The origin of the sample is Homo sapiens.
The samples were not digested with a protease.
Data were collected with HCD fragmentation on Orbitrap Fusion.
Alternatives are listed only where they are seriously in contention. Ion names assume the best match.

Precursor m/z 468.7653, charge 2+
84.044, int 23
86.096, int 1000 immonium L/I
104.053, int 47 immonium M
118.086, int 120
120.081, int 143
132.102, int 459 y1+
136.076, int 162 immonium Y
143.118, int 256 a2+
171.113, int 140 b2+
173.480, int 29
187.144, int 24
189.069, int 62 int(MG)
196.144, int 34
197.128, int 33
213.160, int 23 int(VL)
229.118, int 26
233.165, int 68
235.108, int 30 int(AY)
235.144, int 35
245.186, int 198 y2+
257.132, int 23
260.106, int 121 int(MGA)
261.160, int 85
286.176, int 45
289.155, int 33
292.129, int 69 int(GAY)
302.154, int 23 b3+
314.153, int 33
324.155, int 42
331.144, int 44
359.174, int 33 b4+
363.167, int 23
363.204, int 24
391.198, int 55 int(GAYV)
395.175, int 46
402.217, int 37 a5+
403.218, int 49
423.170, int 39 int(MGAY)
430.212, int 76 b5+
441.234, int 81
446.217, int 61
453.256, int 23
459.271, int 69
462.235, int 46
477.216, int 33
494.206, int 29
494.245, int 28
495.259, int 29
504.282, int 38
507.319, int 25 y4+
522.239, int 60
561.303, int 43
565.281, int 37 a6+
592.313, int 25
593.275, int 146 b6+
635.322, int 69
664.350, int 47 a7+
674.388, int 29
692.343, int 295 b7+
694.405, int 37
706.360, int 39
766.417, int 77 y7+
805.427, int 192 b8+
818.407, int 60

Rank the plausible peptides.
AVMGAYVLL
Certainty: high
Not ruled out: n/a
Apparently also in the isolation window: FLFSPPEV (2+, m/z 468.25): y1+ 118.086, b2+ 261.160, y4+ 441.234, b4+ 495.259, b5+ 592.313, b7+ 818.407